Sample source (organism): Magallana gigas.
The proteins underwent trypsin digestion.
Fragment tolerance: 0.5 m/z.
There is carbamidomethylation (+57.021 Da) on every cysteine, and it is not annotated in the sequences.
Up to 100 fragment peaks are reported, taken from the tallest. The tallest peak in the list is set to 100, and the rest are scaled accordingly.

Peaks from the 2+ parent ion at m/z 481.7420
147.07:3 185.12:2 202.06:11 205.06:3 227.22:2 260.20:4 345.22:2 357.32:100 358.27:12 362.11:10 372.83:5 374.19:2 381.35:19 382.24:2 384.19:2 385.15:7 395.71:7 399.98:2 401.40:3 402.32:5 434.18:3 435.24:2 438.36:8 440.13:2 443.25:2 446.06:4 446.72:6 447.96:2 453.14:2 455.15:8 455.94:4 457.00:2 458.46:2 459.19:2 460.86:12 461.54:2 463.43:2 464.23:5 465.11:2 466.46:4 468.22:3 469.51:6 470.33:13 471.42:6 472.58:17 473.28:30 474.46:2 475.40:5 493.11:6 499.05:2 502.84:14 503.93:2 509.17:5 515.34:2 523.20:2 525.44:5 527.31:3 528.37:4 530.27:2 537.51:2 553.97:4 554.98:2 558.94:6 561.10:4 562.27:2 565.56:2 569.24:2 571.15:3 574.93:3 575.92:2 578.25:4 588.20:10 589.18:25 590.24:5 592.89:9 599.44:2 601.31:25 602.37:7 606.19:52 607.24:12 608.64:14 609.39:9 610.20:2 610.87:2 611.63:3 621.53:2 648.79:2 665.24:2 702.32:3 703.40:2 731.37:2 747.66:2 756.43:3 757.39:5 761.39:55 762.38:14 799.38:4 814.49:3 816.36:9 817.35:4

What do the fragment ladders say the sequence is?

The precursor has m/z 481.7420 and charge 2+, which gives a neutral mass of 961.469 Da.

y series, reading in from the C-terminus, initial value water plus a proton (19.018):
y1 147.07: +128.05 = K/Q
y2 260.20: +113.13 = L/I
y3 357.32: +97.12 = P
y4 470.33: +113.01 = L/I
y5 601.31: +130.98 = M
y6 761.39: +160.08 = C(+57.02)
How far from the last y ion to MH+? 201.09 = maybe N + S; order not shown

b series, N-terminal end first, starting from the mass of a proton (1.007):
b2 202.06: +201.05 = maybe N + S; order not shown
b3 362.11: +160.05 = C(+57.02)
b4 493.11: +131.00 = M
b5 606.19: +113.08 = L/I
b7 816.36: +210.17 = maybe L/I + P; order not shown
What is left from the last b ion to MH+ less water: 128.11 = K/Q

Result: {201.05}CMLPL(K/Q), incomplete where a mass is shown. L = Leu or Ile.

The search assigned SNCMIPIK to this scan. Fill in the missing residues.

201.05 = SN (calculated 201.075)
Total: 961.473 Da calculated, 961.469 Da from the precursor.

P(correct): 99%
Ions assigned: 357.32 [y3]; 761.39 [y6]; 606.19 [b5]; 601.31 [y5]; 589.18 [b5-NH3]; 381.35 [y6²⁺]; 472.58 [parent-H2O²⁺]; 762.38 [y6 13C]; 470.33 [y4]; 607.24 [b5 13C]; 358.27 [y3 13C]; 202.06 [b2]; 588.20 [b5-H2O]; 362.11 [b3]; 816.36 [b7]; 438.36 [y7²⁺]; 602.37 [y5 13C]; 493.11 [b4]; 590.24 [b5-NH3 13C]; 260.20 [y2]; 799.38 [b7-NH3]; 817.35 [b7 13C]; 147.07 [y1]